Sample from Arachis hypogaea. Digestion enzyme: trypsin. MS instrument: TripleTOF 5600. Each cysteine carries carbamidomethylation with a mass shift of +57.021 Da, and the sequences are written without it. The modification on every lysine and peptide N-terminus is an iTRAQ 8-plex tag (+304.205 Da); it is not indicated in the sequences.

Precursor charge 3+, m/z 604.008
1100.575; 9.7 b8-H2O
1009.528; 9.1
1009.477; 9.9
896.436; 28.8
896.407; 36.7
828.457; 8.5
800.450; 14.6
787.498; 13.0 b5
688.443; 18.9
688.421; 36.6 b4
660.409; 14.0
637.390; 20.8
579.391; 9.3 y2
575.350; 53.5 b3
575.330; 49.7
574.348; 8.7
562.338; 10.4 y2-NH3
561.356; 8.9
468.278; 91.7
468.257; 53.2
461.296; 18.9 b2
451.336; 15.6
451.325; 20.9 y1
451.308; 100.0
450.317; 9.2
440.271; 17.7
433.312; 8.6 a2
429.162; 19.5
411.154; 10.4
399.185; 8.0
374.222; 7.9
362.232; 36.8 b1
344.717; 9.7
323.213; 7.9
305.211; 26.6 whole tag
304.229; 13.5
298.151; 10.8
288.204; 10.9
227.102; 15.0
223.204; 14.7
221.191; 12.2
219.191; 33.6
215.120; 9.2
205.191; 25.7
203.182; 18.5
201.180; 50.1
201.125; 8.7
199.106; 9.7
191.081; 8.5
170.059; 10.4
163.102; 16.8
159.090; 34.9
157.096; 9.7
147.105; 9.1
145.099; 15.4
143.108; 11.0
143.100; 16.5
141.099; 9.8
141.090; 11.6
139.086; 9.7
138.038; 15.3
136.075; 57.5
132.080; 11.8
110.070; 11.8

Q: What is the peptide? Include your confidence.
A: GVNIVEDSLQK (secure)